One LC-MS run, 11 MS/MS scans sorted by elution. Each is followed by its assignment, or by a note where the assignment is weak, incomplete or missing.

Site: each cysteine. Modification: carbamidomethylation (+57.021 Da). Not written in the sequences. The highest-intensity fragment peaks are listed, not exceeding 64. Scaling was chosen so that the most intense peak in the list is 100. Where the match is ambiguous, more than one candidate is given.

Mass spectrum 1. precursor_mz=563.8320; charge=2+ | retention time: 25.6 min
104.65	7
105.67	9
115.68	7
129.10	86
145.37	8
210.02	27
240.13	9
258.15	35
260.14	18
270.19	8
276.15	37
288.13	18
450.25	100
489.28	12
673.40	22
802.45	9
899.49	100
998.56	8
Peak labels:
  450.25 y8²⁺
  899.49 y8
  673.40 y6
  489.28 y4
  998.56 y9
Candidates, best first:
#1 KVPEAIKGER [0.99]
Elemental formula: C49H87N15O15

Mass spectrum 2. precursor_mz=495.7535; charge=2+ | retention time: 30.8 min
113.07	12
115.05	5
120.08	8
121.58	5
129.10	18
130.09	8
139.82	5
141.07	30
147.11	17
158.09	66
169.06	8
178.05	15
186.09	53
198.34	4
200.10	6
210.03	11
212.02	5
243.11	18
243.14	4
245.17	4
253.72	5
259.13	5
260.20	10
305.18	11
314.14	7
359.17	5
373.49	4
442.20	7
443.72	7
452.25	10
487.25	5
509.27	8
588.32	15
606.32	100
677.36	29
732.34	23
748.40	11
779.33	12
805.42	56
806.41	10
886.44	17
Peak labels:
  606.32 y6
  158.09 a2
  805.42 y9
  186.09 b2
  677.36 y7
  129.10 y1-H2O
  243.11 b3
  147.11 y1
  588.32 y6-H2O
  305.18 y3
  748.40 y8
  452.25 y4
  120.08 imm F
  169.06 b2-NH3
  509.27 y5
  130.09 y1-NH3
  314.14 b4
  200.10 internal AGA
  359.17 internal PGFG
Candidates, best first:
#1 NAGAAPGFGTK [0.99]
Elemental formula: C43H67N13O14

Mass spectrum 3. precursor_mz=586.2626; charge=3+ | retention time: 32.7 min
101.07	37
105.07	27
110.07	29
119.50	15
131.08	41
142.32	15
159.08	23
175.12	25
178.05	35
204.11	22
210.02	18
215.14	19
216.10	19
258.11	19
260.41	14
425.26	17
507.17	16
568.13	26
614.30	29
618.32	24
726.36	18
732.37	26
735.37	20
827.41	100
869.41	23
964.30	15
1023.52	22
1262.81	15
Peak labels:
  827.41 y7
  101.07 imm Q
  110.07 imm H
  175.12 y1
  1023.52 y9
  216.10 b2
  726.36 y6
  425.26 y3
Candidates, best first:
#1 SQSDSDNPVTADDLHR [0.90]
Elemental formula: C69H109N23O31

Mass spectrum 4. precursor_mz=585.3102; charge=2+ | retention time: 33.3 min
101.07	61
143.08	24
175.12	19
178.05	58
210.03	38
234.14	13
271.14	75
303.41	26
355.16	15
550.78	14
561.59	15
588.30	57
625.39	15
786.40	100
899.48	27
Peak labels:
  786.40 y8
  271.14 b3
  101.07 imm Q
  588.30 y6
  899.48 y9
  143.08 b2
  355.16 internal PAAD
  234.14 y2
Candidates, best first:
#1 AAQLPTPAADSK [0.90]
Elemental formula: C50H84N14O18

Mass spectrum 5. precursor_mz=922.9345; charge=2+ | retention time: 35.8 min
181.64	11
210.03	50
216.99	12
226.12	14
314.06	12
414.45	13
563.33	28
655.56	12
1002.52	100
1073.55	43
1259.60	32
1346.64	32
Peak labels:
  1002.52 y10
  1073.55 y11
  1259.60 y13
  1346.64 y14
  226.12 internal PQ
Candidates, best first:
#1 DTGPQSGEAPGSSTSLTPR [0.30]
#2 DTGPQSGEAPGSSTSITPR [0.30]
#3 other [0.40]
The sequence fits with Ile and with Leu.

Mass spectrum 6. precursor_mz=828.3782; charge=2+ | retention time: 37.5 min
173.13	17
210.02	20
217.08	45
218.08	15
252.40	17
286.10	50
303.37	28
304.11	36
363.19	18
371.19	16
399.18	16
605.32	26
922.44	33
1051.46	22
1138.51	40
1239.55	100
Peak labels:
  1239.55 y11
  286.10 b3-H2O
  217.08 b2
  1138.51 y10
  304.11 b3
  922.44 y8
  605.32 y5
  1051.46 b10
  363.19 y3
  399.18 b4-H2O
Candidates, best first:
#1 TDSITSESTEIETDK [0.99]
Elemental formula: C66H110N16O33

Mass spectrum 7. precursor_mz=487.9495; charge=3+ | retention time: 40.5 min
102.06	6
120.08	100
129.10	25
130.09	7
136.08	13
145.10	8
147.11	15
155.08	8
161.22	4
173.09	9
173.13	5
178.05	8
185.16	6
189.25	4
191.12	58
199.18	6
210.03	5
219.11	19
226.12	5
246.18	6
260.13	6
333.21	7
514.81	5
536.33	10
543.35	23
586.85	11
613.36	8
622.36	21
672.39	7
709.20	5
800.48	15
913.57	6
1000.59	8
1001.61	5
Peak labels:
  120.08 imm F
  191.12 a2
  129.10 y1-H2O
  543.35 y5
  622.36 y12²⁺
  219.11 b2
  147.11 y1
  800.48 y7
  586.85 y11²⁺
  536.33 y10²⁺
  173.09 internal AT
  1000.59 y9
  155.08 internal AT-H2O
  145.10 internal AT-CO
  613.36 y12-H2O²⁺
  130.09 y1-NH3
  672.39 y6
  333.21 y3
  102.06 imm E
  913.57 y8
  246.18 y2
Candidates, best first:
#1 AFATASLKEPISVK [0.99]
Elemental formula: C67H112N16O20

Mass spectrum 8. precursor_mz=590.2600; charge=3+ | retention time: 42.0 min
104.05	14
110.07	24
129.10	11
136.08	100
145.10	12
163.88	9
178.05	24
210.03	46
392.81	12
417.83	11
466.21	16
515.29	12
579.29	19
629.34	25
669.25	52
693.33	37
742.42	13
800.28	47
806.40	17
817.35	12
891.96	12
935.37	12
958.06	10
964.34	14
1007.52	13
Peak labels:
  136.08 imm Y
  669.25 b6
  800.28 b7
  693.33 y6
  110.07 imm H
  579.29 y5
  806.40 y7
  466.21 y4
  104.05 imm M
  515.29 y5-CH4SO
Candidates, best first:
#1 HDASEEMYLNIM[Oxidation]SGR [0.90]
Elemental formula: C72H113N21O27S2

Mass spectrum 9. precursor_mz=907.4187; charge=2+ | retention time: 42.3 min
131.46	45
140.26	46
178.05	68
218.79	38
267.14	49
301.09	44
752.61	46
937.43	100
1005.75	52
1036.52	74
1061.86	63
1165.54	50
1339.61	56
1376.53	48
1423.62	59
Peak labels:
  937.43 y8
  1036.52 y9
  1339.61 y12
  1165.54 y10
Candidates, best first:
#1 IDVM[Oxidation]SSEVVDSNPYSR [0.90]
Elemental formula: C75H120N20O30S

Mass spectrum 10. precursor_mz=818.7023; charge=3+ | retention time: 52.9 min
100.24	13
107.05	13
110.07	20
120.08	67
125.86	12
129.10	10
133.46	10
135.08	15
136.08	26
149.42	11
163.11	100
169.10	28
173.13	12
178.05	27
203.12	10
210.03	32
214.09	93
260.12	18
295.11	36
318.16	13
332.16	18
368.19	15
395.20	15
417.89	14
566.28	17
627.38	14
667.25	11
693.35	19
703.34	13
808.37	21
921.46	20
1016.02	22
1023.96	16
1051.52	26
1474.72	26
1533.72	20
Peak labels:
  120.08 imm F
  295.11 b2
  808.37 y7
  1533.72 y14
  110.07 imm H
  921.46 y8
  693.35 y6
  1023.96 y18²⁺
  667.25 b11²⁺
Candidates, best first:
#1 FM[Oxidation]IDCTHPAEDSILDVGNFEK [0.90]
Elemental formula: C106H160N26O37S2

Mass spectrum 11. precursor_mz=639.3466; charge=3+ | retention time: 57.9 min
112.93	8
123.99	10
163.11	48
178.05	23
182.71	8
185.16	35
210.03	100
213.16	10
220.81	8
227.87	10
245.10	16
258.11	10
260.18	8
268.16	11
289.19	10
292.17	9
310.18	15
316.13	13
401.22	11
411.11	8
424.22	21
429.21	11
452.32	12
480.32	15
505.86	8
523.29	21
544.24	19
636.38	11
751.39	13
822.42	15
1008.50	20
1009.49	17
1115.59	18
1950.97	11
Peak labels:
  185.16 a2
  523.29 y4
  424.22 y3
  1008.50 y9
  544.24 internal PM[Oxidation]AID
  480.32 b5
  310.18 y2
  822.42 y7
  751.39 y6
  316.13 internal PM[Oxidation]A
  452.32 a5
  268.16 internal GPI
  636.38 y5
  213.16 b2
  258.11 internal DAA
  292.17 y2-H2O
Candidates, best first:
#1 LVGPIPM[Oxidation]AIDAADIVNYK [0.99]
Elemental formula: C87H142N20O26S

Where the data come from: Protein digestion was performed with trypsin. Fragmentation: HCD; instrument: Q Exactive.